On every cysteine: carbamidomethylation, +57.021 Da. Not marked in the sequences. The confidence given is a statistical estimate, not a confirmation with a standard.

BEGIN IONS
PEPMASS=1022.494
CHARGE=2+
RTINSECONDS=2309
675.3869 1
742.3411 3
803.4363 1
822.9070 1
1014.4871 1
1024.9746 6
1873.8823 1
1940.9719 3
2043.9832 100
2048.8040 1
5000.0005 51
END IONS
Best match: AVNDQDVIQEEELEEKR - high
Modified residues: none
Explained intensity: 63%
Observed mass: 2042.973 Da
Peak assignments:
m/z 2043.9832: precursor+
m/z 742.3411: b7+
m/z 1873.8823: y15+
m/z 803.4363: y6+
m/z 822.9070: y13++

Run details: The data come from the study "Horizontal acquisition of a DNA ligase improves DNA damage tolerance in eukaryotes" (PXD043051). Species sampled: Adineta vaga. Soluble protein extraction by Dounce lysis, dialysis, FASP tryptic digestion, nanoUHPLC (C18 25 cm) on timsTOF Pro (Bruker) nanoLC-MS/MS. Sample conditions: material: whole animal soluble protein extract. Enzyme: trypsin. Recorded on timsTOF Pro.